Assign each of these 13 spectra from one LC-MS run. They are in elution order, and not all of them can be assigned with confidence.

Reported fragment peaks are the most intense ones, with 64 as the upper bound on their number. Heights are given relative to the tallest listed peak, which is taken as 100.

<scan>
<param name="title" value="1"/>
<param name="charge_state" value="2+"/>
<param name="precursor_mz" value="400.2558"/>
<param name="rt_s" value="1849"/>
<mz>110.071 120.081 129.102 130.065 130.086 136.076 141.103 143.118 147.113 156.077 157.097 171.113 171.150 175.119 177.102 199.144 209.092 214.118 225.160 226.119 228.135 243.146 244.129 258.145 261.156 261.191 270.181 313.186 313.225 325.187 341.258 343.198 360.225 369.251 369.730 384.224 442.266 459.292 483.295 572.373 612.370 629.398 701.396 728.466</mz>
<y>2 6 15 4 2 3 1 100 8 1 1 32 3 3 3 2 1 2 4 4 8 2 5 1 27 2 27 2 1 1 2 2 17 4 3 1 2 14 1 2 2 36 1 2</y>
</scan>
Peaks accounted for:
- y1-H2O, 129.10
- y1-NH3, 130.09
- a2, 143.12
- y1, 147.11
- int VG, 157.10
- b2, 171.11
- int VV-CO, 171.15
- int VV, 199.14
- int VN, 214.12
- b3, 228.14
- y2-H2O, 243.15
- y2-NH3, 244.13
- y2, 261.16
- int VGI, 270.18
- int VVN, 313.19
- y3-NH3, 343.20
- y3, 360.23
- int VGIV, 369.25
- y4-NH3, 442.27
- y4, 459.29
- y5, 572.37
- y6-NH3, 612.37
- y6, 629.40
- y7, 728.47
Top hit: AVGIVVNK (99%)
Modifications: none
Order taken from the database: none

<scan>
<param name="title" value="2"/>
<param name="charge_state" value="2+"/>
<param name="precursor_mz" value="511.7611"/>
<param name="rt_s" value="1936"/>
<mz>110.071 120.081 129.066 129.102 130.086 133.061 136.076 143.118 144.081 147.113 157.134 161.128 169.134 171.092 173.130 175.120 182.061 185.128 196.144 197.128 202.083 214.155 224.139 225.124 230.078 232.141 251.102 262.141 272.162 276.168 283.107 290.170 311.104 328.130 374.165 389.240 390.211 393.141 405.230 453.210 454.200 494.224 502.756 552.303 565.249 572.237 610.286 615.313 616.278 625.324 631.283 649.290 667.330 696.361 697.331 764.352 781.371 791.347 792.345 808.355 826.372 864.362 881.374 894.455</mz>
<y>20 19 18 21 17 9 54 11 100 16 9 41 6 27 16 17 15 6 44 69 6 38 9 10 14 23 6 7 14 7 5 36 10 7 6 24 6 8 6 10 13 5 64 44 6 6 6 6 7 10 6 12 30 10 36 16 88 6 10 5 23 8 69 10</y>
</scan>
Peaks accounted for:
- y1-H2O, 129.10
- y1-NH3, 130.09
- Imm-Y, 136.08
- y1, 147.11
- a2, 214.16
- b2-H2O, 224.14
- b2-NH3, 225.12
- y2-H2O, 272.16
- y2, 290.17
- y3, 389.24
- int NDY, 393.14
- b4-H2O, 453.21
- precursor-H2O^2+, 502.76
- y4, 552.30
- b5-H2O, 616.28
- y5, 667.33
- y6-NH3, 764.35
- y6, 781.37
- y7, 894.46
Top hit: QINDYVE[+14.0157]K (90%)
Modifications: methylation on E7
Order taken from the database: none

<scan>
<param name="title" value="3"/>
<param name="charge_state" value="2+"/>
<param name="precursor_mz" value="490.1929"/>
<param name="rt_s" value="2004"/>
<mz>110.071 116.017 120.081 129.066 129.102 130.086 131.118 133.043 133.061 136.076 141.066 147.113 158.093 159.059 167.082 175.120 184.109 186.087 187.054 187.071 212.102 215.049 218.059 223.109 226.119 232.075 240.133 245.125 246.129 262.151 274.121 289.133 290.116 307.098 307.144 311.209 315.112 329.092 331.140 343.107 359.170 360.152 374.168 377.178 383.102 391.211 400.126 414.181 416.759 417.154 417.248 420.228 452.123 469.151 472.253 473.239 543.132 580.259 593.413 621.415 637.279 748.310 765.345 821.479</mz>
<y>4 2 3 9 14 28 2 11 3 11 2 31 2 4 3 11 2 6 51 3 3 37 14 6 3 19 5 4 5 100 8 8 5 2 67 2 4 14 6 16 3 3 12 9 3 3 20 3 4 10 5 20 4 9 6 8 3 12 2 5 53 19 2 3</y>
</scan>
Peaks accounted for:
- a1, 116.02
- y1-H2O, 129.10
- y1-NH3, 130.09
- Imm-C(cam), 133.04
- y1, 147.11
- int QG-CO, 158.09
- int QG, 186.09
- a2, 187.05
- b2, 215.05
- int GC[+57.0215], 218.06
- int C[+57.0215]I-CO, 246.13
- int C[+57.0215]I, 274.12
- y2-H2O, 289.13
- y2-NH3, 290.12
- y2, 307.14
- a3, 315.11
- b3, 343.11
- b4-NH3, 383.10
- b4, 400.13
- int AQGC[+57.0215], 417.15
- y3, 420.23
- b5-NH3, 543.13
- y4, 580.26
- y5, 637.28
- y6-NH3, 748.31
- y6, 765.35
Top hit: C[+39.9949]AQGC[+57.0215]IC[+57.0215]K (75%)

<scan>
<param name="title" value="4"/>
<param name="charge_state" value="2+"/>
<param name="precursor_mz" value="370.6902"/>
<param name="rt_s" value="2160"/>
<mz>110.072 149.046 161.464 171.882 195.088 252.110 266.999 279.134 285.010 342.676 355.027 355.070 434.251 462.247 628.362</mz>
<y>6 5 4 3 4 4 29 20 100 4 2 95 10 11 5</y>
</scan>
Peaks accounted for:
- Imm-H, 110.07
- b2, 195.09
- b3, 252.11
- y2, 279.13
- a5, 434.25
- b5, 462.25
Top hit: HGGPLPY (55%)

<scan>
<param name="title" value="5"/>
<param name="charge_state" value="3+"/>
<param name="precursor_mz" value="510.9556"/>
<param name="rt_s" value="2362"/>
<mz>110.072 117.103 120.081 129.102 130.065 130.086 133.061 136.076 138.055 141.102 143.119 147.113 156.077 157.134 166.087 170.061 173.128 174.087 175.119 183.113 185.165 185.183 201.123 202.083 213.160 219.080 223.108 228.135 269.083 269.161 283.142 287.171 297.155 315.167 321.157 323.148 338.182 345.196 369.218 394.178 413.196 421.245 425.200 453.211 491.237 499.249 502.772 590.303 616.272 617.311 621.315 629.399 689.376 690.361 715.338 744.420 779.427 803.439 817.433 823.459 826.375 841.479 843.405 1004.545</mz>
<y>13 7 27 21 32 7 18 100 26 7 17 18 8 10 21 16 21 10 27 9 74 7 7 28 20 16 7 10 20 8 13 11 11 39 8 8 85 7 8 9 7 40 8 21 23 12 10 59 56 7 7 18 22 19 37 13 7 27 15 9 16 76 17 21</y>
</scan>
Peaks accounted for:
- y1-H2O, 129.10
- y1-NH3, 130.09
- Imm-Y, 136.08
- y1, 147.11
- a2, 185.17
- b2, 213.16
- int GSK[+14.0157]-H2O, 269.16
- int GSK[+14.0157], 287.17
- int NSL-H2O, 297.16
- int NSL, 315.17
- y8^2+, 421.25
- int PDGSK[+14.0157], 499.25
- y9^2+, 502.77
- y6, 629.40
- y7, 744.42
- y8-H2O, 823.46
- y8, 841.48
- y9, 1004.55
Top hit: LVNSLYPDGSK[+14.0157]PVK (35%)

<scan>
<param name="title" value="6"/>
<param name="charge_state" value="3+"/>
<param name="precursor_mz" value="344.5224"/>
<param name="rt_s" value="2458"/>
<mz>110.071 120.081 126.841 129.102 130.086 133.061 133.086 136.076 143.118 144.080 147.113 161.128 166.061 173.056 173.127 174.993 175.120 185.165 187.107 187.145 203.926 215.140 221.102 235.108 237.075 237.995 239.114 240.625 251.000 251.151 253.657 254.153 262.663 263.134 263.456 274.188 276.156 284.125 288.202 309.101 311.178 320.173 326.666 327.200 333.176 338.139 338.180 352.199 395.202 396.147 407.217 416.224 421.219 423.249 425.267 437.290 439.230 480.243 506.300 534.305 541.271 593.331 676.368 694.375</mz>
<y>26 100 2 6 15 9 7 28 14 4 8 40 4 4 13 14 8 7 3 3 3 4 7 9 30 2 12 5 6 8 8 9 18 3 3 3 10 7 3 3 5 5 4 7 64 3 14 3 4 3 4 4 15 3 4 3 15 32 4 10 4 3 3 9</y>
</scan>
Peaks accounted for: no assignments
Top hit: no reliable match

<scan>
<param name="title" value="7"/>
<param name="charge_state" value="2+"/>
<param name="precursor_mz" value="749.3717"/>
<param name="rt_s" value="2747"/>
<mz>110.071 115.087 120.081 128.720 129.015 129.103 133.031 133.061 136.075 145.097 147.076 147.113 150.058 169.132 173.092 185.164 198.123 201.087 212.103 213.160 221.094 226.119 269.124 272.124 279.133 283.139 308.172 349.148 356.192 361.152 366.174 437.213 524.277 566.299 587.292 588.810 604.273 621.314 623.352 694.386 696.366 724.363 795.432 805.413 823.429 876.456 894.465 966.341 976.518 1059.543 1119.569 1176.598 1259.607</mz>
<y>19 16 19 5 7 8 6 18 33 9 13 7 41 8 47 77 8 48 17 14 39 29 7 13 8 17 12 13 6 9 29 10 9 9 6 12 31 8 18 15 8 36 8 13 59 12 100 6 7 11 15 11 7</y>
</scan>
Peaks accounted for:
- Imm-H, 110.07
- y1, 150.06
- a2, 173.09
- int PQ-CO, 198.12
- b2, 201.09
- y2, 221.09
- int PQ, 226.12
- b3, 272.12
- int PQG, 283.14
- int HVA, 308.17
- y4-H2O, 361.15
- b6, 587.29
- b12^2+, 588.81
- y6, 604.27
- a7, 696.37
- b7, 724.36
- a8, 795.43
- b8-H2O, 805.41
- b8, 823.43
- b9-H2O, 876.46
- b9, 894.47
- b11, 1119.57
- b12, 1176.60
Top hit: AEATTLHVAPQGTAM (99%)
Modifications: none
Order taken from the database: A1-E2, T4-L6, P10-Q11

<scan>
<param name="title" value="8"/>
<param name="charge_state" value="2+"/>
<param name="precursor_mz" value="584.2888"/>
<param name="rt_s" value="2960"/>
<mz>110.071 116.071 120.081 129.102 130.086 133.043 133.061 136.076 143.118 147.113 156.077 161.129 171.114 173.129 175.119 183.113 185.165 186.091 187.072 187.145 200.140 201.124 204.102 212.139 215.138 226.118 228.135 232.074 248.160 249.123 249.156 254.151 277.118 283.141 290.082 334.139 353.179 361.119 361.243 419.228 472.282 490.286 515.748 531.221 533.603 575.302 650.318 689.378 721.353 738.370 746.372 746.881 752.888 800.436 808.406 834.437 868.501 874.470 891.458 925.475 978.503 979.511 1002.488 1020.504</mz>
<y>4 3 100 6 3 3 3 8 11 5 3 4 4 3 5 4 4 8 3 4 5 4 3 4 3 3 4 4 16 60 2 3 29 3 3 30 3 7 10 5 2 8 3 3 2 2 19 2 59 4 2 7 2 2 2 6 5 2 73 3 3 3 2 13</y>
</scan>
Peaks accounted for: no assignments
Top hit: no reliable match

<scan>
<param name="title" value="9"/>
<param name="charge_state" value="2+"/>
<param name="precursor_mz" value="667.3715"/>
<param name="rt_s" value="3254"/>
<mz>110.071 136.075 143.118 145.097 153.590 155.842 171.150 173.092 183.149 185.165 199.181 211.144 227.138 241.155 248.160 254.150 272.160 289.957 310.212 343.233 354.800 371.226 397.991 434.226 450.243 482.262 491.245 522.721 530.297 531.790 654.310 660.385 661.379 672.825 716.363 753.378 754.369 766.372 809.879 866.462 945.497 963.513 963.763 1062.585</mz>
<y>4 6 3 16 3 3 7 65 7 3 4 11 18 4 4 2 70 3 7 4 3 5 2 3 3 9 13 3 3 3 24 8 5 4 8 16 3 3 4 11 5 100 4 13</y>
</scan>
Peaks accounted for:
- Imm-Y, 136.08
- a2, 145.10
- b2, 173.09
- int PL-CO, 183.15
- int PL, 211.14
- y2, 248.16
- b3-H2O, 254.15
- b3, 272.16
- int VPL, 310.21
- a4, 343.23
- b4, 371.23
- y4, 434.23
- y9^2+, 482.26
- y5, 491.25
- int PLVYG, 530.30
- y10^2+, 531.79
- y6, 654.31
- y7, 753.38
- y8, 866.46
- y9-H2O, 945.50
- y9, 963.51
- y10, 1062.59
Top hit: TAVVPLVYGGETK (99%)
Modifications: none
Order taken from the database: T1-A2, G10-E11, T12-K13

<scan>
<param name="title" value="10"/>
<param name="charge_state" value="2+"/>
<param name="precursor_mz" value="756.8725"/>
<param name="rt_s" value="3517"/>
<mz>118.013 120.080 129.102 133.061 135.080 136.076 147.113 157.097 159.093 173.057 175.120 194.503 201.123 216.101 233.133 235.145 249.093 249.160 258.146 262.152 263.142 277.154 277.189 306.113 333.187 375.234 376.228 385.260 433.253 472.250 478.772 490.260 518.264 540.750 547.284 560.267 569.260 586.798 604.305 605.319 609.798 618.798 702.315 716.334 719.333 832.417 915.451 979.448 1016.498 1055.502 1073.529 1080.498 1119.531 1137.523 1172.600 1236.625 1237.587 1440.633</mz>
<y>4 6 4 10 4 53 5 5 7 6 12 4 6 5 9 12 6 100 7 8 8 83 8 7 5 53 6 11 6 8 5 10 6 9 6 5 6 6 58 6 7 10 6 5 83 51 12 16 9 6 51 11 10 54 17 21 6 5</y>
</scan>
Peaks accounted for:
- int VG-CO, 129.10
- Imm-Y, 136.08
- int VG, 157.10
- int DG, 173.06
- y1, 175.12
- int LS, 201.12
- int TM[+15.9949], 249.09
- a2, 249.16
- int VGT, 258.15
- y2, 262.15
- b2, 277.15
- int GTM[+15.9949], 306.11
- y3, 375.23
- b3, 376.23
- y4-H2O, 472.25
- y4, 490.26
- y10^2+, 540.75
- y5, 547.28
- y11-H2O^2+, 560.27
- y11^2+, 569.26
- y12-CH4SO^2+, 586.80
- y6, 604.31
- y12-H2O^2+, 609.80
- y12^2+, 618.80
- y7-NH3, 702.32
- y7, 719.33
- y8, 832.42
- y9-CH4SO, 915.45
- y9, 979.45
- y10-CH4SO, 1016.50
- y11-CH4SO, 1073.53
- y10, 1080.50
- y11, 1137.52
Top hit: LYVGTM[+15.9949]LDGGDLSR (99%)
Modifications: oxidation on M6
Order taken from the database: L1-Y2

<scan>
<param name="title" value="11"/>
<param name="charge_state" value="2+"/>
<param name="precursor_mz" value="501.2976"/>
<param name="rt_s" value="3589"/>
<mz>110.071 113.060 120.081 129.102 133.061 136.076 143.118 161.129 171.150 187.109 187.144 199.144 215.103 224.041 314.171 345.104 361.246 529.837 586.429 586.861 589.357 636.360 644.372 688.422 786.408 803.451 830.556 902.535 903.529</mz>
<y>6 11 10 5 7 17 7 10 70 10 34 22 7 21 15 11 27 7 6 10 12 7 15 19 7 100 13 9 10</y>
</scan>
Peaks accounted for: no assignments
Top hit: no peptide assigned

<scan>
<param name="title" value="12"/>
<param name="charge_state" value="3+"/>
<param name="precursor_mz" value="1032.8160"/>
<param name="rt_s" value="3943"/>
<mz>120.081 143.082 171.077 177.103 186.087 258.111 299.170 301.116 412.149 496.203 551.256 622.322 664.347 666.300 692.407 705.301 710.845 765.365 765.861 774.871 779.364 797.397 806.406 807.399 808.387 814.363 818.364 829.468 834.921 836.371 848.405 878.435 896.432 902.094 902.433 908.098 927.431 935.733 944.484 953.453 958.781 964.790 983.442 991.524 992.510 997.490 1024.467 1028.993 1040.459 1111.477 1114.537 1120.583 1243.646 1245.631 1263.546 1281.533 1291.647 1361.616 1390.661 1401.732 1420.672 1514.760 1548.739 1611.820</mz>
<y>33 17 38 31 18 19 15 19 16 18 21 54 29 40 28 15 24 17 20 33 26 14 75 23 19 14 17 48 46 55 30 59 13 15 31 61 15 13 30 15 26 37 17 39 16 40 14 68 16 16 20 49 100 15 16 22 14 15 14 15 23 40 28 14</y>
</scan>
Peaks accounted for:
- Imm-F, 120.08
- a2, 177.10
- int P[+15.9949]GS, 258.11
- int PP[+15.9949]GP[+15.9949]D, 496.20
- y11^2+, 622.32
- y12-NH3^2+, 664.35
- y6, 692.41
- y15-H2O^2+, 797.40
- y15^2+, 806.41
- y7, 829.47
- y16^2+, 834.92
- y8, 944.48
- y29^3+, 964.79
- y20^2+, 1028.99
- b11, 1040.46
- y11, 1243.65
- b28^2+, 1361.62
- y13, 1401.73
- y14, 1514.76
- y15, 1611.82
Top hit: GFP[+15.9949]GPP[+15.9949]GP[+15.9949]DGLP[+15.9949]GSMGPP[+15.9949]GTP[+15.9949]SVDHGFLVTR (15%) / GFP[+15.9949]GP[+15.9949]P[+15.9949]GPDGLP[+15.9949]GSMGPP[+15.9949]GTP[+15.9949]SVDHGFLVTR (15%)
These differ only in where the modification sits.

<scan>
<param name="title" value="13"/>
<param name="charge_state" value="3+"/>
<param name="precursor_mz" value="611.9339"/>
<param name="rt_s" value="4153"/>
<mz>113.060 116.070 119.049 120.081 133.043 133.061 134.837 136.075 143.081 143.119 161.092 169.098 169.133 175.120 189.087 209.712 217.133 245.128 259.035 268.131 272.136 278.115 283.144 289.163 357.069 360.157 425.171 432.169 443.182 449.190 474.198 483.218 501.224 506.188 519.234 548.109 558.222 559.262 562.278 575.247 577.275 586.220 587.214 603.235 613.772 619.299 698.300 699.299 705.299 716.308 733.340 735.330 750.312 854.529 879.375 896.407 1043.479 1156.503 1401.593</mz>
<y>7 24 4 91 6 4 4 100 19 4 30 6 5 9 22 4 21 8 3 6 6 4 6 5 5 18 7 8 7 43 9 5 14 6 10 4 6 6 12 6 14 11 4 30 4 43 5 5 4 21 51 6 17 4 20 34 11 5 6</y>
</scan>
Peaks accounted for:
- Imm-F, 120.08
- Imm-C(cam), 133.04
- Imm-Y, 136.08
- a2, 161.09
- y1, 175.12
- b2, 189.09
- int PF-CO, 217.13
- int PF, 245.13
- b3-H2O, 268.13
- y2-NH3, 272.14
- int YN, 278.12
- y2, 289.16
- int PFD, 360.16
- y3-NH3, 432.17
- y3, 449.19
- int PFDN, 474.20
- int FDNE, 506.19
- y4, 562.28
- y5, 619.30
- y6-NH3, 716.31
- y6, 733.34
- int PFDNEF, 750.31
- y7-NH3, 879.38
- y7, 896.41
- y8, 1043.48
- y11, 1401.59
Top hit: STPFDNEFYNGLC[+57.0215]NR (99%)
Modifications: carbamidomethylation on C13
Order taken from the database: S1-T2, P3-F4, D5-E7

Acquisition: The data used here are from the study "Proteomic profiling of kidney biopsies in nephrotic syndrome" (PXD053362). The sample was taken from Homo sapiens. Conditions of this sample: material: laser-microdissected kidney biopsy tissue (FFPE); clinical group: idiopathic nephrotic syndrome. Cleaved with trypsin. MS/MS on Orbitrap Exploris 480, fragmentation by HCD.